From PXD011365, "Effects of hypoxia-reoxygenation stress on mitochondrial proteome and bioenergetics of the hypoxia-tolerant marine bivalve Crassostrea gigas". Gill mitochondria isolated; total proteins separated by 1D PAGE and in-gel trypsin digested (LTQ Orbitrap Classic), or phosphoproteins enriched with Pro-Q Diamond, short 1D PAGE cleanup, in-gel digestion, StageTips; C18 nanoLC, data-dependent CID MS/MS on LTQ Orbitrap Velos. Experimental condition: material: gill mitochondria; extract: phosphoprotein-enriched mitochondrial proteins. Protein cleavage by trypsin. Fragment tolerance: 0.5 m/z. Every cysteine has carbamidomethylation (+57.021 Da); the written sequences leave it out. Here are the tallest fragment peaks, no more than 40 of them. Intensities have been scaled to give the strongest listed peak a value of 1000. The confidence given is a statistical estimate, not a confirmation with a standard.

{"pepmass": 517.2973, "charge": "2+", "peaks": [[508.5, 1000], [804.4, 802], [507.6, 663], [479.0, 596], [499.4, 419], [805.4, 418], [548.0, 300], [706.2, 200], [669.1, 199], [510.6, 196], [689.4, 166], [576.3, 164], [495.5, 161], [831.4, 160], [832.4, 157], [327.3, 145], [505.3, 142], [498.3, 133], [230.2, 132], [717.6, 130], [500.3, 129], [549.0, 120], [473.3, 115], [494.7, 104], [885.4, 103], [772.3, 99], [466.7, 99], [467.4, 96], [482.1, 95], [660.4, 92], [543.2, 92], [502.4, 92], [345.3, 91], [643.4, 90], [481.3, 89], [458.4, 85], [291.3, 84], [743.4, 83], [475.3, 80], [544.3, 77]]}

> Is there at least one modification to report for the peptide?
No, none to report.

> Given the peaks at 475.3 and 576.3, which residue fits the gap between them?
A difference of 101.0 is observed; it matches threonine (T), residue mass 101.0.

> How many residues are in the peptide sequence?
Its length is 10 residues.

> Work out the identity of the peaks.
b2	230.2
y3	291.3
b3-H2O	327.3
b3 or y7++	345.3
b4	458.4
y5	475.3
precursor-H2O++	508.5
y6	576.3
y7	689.4
b7	743.4
y8	804.4
y8 13C	805.4

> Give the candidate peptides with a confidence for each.
TKDITAISGK (0.99)